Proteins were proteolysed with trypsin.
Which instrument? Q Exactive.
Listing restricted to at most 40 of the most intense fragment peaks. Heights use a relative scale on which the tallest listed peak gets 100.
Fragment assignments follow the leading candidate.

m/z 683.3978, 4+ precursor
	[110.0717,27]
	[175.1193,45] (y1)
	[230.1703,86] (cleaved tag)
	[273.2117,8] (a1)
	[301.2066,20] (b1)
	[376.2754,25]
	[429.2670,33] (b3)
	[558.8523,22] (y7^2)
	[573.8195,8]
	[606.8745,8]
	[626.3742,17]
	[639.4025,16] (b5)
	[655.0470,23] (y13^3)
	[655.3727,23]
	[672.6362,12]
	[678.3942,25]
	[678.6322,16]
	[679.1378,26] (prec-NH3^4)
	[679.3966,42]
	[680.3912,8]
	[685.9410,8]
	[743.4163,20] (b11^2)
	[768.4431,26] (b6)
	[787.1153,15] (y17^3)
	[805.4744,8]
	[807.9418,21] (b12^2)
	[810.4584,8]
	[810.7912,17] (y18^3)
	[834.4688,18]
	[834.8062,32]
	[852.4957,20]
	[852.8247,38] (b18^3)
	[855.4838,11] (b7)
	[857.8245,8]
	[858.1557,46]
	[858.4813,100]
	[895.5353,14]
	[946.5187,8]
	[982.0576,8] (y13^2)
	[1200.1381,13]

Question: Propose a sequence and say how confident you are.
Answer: (+229.16)-AAGPLESSGK(+229.16)EEITQLK(+229.16)ER (0.99)

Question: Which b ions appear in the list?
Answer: b1, b3, b5, b6, b7, b11, b12 and b18.

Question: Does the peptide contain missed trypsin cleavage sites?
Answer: n = 2; after K10 and K17.

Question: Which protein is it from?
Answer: Ribosome-binding protein 1 (Rrbp1, Q99PL5), residues 1529 to 1547.